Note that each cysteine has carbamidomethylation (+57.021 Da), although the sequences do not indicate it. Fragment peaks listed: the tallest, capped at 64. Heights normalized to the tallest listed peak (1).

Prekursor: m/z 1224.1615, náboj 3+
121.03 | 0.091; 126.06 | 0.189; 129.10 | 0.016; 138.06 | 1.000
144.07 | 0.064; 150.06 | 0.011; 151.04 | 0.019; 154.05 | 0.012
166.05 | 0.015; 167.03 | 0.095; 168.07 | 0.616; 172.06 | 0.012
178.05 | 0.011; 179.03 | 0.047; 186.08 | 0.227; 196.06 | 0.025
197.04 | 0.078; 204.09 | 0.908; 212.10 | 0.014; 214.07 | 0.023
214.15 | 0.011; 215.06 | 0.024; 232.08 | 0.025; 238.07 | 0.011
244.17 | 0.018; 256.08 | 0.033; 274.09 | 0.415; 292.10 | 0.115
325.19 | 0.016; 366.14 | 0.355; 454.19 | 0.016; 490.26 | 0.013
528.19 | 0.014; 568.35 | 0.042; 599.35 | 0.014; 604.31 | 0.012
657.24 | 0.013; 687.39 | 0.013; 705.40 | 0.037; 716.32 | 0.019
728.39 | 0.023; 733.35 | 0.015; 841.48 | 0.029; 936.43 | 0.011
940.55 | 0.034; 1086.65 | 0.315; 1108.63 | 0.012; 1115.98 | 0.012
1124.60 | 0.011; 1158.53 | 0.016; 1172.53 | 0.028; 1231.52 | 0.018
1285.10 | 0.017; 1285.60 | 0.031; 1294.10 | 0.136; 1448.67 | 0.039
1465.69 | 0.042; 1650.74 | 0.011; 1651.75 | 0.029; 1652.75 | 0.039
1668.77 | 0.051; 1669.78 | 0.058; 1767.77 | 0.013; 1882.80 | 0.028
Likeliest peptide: QINDYVEN(+2204.77)GTQGK 0.90
Molecular formula: C145H232N24O85; Precursor error: +1.6 ppm; Bonds covered: 3 of 12; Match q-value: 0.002; Observed mass: 3669.463 Da
Fragment annotation: 129.10 -> y1-H2O; 138.06 -> ox HexNAc fragment; 144.07 -> ox HexNAc fragment; 168.07 -> ox HexNAc-2H2O; 186.08 -> ox HexNAc-H2O; 204.09 -> ox HexNAc; 214.15 -> a2; 274.09 -> ox NeuAc-H2O; 292.10 -> ox NeuAc; 366.14 -> ox HexHexNAc; 454.19 -> b4-NH3; 490.26 -> y5; 528.19 -> ox Hex2HexNAc; 604.31 -> y6; 657.24 -> ox HexHexNAcNeuAc; 716.32 -> b6-NH3; 733.35 -> b6; 936.43 -> Y2 2+; 1465.69 -> Y0; 1668.77 -> Y1; 1669.78 -> Y1 isotope

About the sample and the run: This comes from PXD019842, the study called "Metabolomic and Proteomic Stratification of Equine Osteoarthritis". The sample is from Equus caballus. Experimental condition: material: synovial fluid; extract: native (no depletion). Digestion of the proteins employed trypsin. The instrument used was Q Exactive.